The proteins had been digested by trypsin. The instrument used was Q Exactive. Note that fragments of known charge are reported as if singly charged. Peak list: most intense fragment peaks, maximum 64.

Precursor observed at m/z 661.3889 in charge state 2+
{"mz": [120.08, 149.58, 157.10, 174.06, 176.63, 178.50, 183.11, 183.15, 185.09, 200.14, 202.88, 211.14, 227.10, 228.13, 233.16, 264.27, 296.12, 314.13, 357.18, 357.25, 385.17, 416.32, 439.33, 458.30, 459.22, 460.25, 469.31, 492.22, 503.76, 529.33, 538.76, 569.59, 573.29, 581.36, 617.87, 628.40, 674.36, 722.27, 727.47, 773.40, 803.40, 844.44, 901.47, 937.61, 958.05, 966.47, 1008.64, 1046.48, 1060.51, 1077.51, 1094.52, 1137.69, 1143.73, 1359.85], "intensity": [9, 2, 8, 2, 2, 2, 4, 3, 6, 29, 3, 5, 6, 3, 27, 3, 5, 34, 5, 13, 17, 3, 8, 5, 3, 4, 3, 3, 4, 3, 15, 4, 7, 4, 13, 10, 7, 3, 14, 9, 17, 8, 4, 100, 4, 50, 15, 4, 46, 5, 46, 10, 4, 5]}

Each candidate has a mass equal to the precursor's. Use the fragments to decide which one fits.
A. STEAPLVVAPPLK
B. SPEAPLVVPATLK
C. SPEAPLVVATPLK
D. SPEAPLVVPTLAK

Option C, SPEAPLVVATPLK. For the b and y ions, the match counts are 2 for A, 11 for B, 13 for C and 11 for D.

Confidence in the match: 99%
Explained peaks: {"157.10": "a2", "183.15": "PL-CO internal", "185.09": "b2", "211.14": "PL internal", "227.10": "PE internal", "296.12": "b3-H2O", "314.13": "b3", "357.18": "a4", "357.25": "y3", "385.17": "b4", "458.30": "y4", "469.31": "y9 2+", "529.33": "y5", "581.36": "PLVVAT internal", "617.87": "y12 2+", "628.40": "y6", "727.47": "y7", "937.61": "y9", "1008.64": "y10", "1137.69": "y11"}